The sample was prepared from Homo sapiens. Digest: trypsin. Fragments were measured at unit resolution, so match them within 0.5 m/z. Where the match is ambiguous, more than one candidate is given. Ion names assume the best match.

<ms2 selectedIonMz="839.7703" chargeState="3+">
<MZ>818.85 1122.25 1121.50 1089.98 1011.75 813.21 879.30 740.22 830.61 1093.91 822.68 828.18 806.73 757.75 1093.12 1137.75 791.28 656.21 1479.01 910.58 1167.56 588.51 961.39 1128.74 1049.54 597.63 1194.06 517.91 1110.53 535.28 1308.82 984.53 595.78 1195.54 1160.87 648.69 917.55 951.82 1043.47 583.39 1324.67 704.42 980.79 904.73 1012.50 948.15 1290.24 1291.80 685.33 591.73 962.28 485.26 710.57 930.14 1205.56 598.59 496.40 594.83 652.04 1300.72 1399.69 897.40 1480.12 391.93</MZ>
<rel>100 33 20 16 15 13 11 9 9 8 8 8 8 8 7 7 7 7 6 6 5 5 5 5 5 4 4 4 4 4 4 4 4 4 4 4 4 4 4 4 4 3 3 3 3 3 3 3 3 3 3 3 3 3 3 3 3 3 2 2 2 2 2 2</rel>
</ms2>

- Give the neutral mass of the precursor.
  (m/z − 1.00728) × 3 = 2516.289 Da.

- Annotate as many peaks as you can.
  648.69	y5
818.85	y7
1308.82	y11
1479.01	y13
740.22	y13 2+
904.73	y16 2+
961.39	y17 2+
1011.75	y18 2+
1121.50	y20 2+
496.40	b4
710.57	b6
910.58	b8
1324.67	b12
879.30	b16 2+
1137.75	b20 2+
1480.12	y13 13C

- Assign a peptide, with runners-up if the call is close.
  M(ox)KGYTLLSEGIDEM(ox)VGIIYKPK - 99%

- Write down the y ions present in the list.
  y5, y7, y11, y13, y16, y17, y18 and y20.

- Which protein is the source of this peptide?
  U5 small nuclear ribonucleoprotein 200 kDa helicase (SNRNP200, O75643), residues 84 to 105.

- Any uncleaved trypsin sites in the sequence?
  Count: 1. Location: after K2.

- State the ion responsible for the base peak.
  Peak m/z 818.85 -> y7: the last 7 residues (GIIYKPK), charge 1+.